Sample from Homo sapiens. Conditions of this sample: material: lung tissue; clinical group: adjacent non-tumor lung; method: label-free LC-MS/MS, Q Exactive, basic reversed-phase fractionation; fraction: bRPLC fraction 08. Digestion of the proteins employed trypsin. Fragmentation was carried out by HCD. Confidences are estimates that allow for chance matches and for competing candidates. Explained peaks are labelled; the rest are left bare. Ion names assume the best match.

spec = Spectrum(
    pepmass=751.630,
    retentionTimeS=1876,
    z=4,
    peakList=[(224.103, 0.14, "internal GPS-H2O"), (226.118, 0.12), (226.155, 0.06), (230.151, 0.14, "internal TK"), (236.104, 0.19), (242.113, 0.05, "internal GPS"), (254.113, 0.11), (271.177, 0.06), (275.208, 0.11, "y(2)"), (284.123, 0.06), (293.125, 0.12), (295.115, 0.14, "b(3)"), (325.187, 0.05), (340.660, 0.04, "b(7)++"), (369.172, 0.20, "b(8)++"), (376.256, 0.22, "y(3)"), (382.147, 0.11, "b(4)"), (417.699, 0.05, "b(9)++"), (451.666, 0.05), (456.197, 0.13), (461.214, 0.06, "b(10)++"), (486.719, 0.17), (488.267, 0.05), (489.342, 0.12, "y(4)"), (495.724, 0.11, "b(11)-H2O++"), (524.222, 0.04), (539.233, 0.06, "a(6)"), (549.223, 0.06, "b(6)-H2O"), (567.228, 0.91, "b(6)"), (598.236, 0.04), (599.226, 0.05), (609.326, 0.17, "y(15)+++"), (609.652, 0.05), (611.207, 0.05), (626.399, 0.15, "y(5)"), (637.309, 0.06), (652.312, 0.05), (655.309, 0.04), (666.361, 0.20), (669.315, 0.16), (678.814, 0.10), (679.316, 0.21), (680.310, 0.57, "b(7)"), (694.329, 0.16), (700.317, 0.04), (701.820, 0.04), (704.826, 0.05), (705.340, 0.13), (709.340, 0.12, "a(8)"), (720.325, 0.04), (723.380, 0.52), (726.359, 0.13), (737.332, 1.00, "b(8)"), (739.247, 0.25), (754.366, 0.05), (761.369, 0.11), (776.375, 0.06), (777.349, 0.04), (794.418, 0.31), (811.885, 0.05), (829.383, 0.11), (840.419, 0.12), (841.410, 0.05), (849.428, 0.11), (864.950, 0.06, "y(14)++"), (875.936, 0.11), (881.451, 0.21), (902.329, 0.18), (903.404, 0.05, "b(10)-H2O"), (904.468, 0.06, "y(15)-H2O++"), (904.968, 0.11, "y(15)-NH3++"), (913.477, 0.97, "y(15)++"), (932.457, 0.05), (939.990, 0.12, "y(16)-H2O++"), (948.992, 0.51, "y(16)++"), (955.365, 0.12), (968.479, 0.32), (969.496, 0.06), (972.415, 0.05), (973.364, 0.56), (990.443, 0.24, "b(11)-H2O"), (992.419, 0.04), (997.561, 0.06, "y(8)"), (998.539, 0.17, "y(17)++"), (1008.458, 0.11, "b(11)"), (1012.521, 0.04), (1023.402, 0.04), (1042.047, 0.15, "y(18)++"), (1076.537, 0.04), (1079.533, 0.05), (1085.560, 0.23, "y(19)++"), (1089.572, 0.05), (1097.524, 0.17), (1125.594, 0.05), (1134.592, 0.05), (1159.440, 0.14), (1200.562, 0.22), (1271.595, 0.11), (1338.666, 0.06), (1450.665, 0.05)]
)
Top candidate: [Carbamyl]-GGHSGQLGPSSVAPSFRPEDELEHLTKK, secure
Modifications: carbamylation on the N-terminus; Protein: Lipoma-preferred partner (LPP, Q93052); Position in protein: 372-399; Measured neutral mass: 3002.491 Da